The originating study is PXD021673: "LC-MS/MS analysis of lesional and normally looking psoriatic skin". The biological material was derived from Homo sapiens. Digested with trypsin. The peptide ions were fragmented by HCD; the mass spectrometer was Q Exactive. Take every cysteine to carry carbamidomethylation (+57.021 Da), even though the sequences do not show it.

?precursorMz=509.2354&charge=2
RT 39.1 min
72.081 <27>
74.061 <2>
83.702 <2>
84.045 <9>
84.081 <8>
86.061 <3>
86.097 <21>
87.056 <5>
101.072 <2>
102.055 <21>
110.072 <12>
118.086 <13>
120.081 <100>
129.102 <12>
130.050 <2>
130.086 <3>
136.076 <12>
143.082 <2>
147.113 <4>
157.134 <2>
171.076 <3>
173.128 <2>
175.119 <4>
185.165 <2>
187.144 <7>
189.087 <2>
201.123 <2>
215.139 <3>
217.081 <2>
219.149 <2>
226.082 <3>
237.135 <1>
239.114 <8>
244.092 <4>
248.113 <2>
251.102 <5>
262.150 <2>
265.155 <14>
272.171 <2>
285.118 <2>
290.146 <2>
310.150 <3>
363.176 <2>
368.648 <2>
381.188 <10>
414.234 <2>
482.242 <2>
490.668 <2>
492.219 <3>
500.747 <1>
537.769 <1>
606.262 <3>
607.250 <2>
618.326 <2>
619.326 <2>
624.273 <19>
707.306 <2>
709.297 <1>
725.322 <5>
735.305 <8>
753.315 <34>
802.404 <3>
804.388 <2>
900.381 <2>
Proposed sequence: HTAAENEFV
ID confidence: very strong
Mods: none; Chemical formula: C44H64N12O16; Monoisotopic mass: 1016.4563 Da; Cleavages seen: 6 of 8; Protein: Keratin, type II cytoskeletal 79 (KRT79, Q5XKE5); Organism: Homo sapiens; Neutral mass: 1016.456 Da; Stretches of unproven order: H1-T2, E5-N6
Ion assignments:
- y1, 118.086
- y2, 265.155
- b2, 239.114
- b3, 310.150
- b4, 381.188
- b6, 624.273
- b7, 753.315
- b8, 900.381
- b4-H2O, 363.176
- b5-H2O, 492.219
- b6-H2O, 606.262
- b6-NH3, 607.250
- b7-H2O, 735.305
- b7-NH3²⁺, 368.648
- a7, 725.322
- AA internal, 143.082
- EN-H2O internal, 226.082
- EN internal, 244.092
- immonium V, 72.081
- immonium T, 74.061
- immonium E-H2O, 84.045
- immonium N, 87.056
- immonium E, 102.055
- immonium H, 110.072
- immonium F, 120.081